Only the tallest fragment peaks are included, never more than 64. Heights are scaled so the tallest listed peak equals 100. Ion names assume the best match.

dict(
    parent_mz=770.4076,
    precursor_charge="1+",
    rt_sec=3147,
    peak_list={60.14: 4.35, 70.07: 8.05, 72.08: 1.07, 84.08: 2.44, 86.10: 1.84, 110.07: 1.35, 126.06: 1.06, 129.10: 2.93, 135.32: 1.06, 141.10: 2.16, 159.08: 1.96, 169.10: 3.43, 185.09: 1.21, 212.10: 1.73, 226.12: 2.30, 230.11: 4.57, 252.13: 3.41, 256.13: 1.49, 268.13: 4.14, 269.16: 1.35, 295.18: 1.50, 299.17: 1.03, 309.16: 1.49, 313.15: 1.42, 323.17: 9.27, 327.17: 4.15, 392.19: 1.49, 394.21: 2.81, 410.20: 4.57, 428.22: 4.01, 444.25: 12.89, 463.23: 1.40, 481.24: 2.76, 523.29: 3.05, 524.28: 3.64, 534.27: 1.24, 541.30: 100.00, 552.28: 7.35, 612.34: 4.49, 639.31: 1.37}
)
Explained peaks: {"y6": 541.30, "y5": 444.25, "internal APPG": 323.17, "P immonium": 70.07, "b7": 552.28, "b3": 230.11, "internal PPGAS": 410.20, "y7": 612.34, "b4": 327.17, "a7": 524.28, "internal AP": 169.10, "internal PPG": 252.13, "y6-H2O": 523.29, "b6": 481.24, "internal PGA": 226.12, "internal AP-CO": 141.10, "b2": 159.08, "L/I immonium": 86.10, "b4-H2O": 309.16, "internal PGAS": 313.15, "b6-H2O": 463.23, "b8": 639.31, "b7-H2O": 534.27, "a4": 299.17}
Match: SAAPPGASL
Estimated confidence: secure
Mods: none
Chemical formula: C33H55N9O12
Calculated monoisotopic mass: 769.3970 Da
Explained intensity: 85%
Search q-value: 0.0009
Protein: Androgen receptor (AR, P10275)
Measured neutral mass: 769.400 Da
Order not shown by the fragments: S1-A2, P5-G6

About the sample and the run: Derived from Homo sapiens. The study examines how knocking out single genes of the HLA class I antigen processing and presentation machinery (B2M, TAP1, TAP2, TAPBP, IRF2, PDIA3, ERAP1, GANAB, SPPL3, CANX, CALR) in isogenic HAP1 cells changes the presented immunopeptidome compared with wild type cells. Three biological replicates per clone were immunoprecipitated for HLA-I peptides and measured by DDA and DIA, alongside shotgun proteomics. Sample details: strain: HAP1; material: cultured cells; extract: HLA class I immunopeptides (W6/32 immunoprecipitation). Digestion enzyme: none used. MS2 spectra: HCD, acquired on Q Exactive HF.